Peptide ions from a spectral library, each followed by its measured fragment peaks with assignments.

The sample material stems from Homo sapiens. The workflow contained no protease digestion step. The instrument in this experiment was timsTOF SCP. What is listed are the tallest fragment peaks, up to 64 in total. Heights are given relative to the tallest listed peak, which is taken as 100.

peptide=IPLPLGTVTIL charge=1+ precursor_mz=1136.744
308.200 | 12 int(PLP)
341.181 | 9
351.211 | 9
369.221 | 32 int(PLGT)
381.249 | 9 int(LPLG)
386.297 | 11
393.287 | 30 a4+
408.181 | 10
421.283 | 37 b4+
450.269 | 40
453.226 | 14
464.313 | 9
468.283 | 32 int(PLGTV)
472.281 | 18
479.298 | 10
494.260 | 11
496.260 | 18
501.142 | 8
506.368 | 24 a5+
507.297 | 11
511.145 | 9
512.281 | 8
515.235 | 8
534.367 | 23 b5+
551.317 | 58
561.334 | 18
563.371 | 25
567.387 | 10
569.331 | 24 int(PLGTVT)
579.350 | 23 int(PLPLGT)
581.363 | 14
584.218 | 9
591.391 | 36 b6+
607.250 | 8
610.342 | 13
628.199 | 8
631.301 | 8
640.324 | 8
646.380 | 15
660.406 | 37
664.400 | 48
674.432 | 34 b7-H2O+
678.415 | 28
682.417 | 30
686.311 | 9
692.434 | 30 b7+
747.482 | 8
751.285 | 10
761.463 | 10
763.511 | 27 a8+
773.492 | 47 b8-H2O+
779.464 | 15
786.406 | 9
791.503 | 57 b8+
795.491 | 13 y8-H2O+
813.512 | 100 y8+
874.541 | 56 b9-H2O+
892.549 | 29 b9+
926.559 | 9
961.649 | 18
987.624 | 13 b10-H2O+
1005.644 | 30 b10+
1078.628 | 8
1118.732 | 30 precursor-H2O+
ID confidence: very strong

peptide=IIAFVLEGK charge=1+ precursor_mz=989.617
227.176 | 13 b2+
243.136 | 4 int(LE)
287.180 | 3
298.216 | 41 b3+
300.167 | 5
315.175 | 10
318.187 | 32 int(AFV)
332.199 | 21 int(IAF)
333.182 | 25 y3+
342.204 | 3 int(VLE)
360.227 | 14 int(FVL)
366.277 | 7
397.283 | 11
399.224 | 3 int(VLEG)
400.259 | 9
403.274 | 19
411.303 | 5
413.247 | 4
417.288 | 28 a4+
419.295 | 4
427.262 | 7
428.259 | 4
431.269 | 53 int(IAFV)
441.255 | 4
445.283 | 82 b4+
446.262 | 50 y4+
456.279 | 4
459.258 | 6
461.252 | 5
474.311 | 3
489.270 | 8 int(FVLE)
499.328 | 5
510.368 | 3
511.369 | 6
516.357 | 28 a5+
526.326 | 5
532.313 | 3
540.369 | 5
544.350 | 100 b5+
545.331 | 23 y5+
558.368 | 9
560.315 | 11
568.376 | 4
574.331 | 7
601.356 | 8
612.416 | 5
617.331 | 3
628.369 | 5
629.440 | 4 a6+
645.393 | 8
657.437 | 26 b6+
660.404 | 4
673.393 | 17
687.400 | 4
692.400 | 32 y6+
694.412 | 3
730.419 | 3
745.428 | 7 y7-H2O+
763.432 | 52 y7+
786.471 | 7 b7+
876.526 | 5 y8+
887.524 | 3
961.571 | 3
971.592 | 4 precursor-H2O+
ID confidence: very strong